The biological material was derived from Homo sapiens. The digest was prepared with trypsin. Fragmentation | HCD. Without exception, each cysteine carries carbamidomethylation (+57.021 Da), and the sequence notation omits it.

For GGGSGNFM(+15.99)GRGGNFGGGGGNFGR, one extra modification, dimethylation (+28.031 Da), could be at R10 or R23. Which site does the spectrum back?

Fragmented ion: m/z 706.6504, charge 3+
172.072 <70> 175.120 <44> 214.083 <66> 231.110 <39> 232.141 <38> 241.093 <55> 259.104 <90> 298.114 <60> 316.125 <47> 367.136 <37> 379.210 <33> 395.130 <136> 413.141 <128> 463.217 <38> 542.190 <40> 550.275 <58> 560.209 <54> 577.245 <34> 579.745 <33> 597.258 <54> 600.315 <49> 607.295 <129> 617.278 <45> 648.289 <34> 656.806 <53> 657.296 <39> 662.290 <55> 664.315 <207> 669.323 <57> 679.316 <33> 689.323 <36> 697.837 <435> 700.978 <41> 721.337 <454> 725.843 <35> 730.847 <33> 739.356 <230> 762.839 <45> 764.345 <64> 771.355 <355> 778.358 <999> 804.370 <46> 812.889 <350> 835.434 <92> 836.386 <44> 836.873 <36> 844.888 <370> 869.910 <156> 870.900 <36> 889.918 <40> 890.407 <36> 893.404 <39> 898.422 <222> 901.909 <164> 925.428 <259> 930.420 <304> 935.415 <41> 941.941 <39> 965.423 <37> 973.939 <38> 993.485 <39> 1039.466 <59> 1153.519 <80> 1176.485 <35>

R10, not R23, is consistent with y8 at 721.337, y9 at 778.358 and y10 at 925.428. The modification sits at R10, so the peptide is GGGSGNFM(+15.99)GR(+28.03)GGNFGGGGGNFGR.

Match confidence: good
Annotated peaks:
778.358  y9
721.337  y8
697.837  y15++
844.888  y17++
771.355  y16++
812.889  y17-CH4SO++
930.420  y19++
925.428  y10
739.356  y16-CH4SO++
898.422  y19-CH4SO++
664.315  y7
901.909  y18++
869.910  y18-CH4SO++
607.295  y6
413.141  b6-NH3
259.104  b4
1153.519  y13
172.072  b3
298.114  b5-H2O
1039.466  y11
550.275  y5
669.323  y14++
241.093  b4-H2O
597.258  b13++
560.209  b7-NH3
316.125  b5
762.839  y16-NH3++
175.120  y1
700.978  precursor-NH3+++
231.110  a4
893.404  y18-NH3++
941.941  y20-CH4SO++
232.141  y2
973.939  y20++
463.217  y10++
965.423  b10
689.323  y15-NH3++
1176.485  b13-NH3
379.210  y3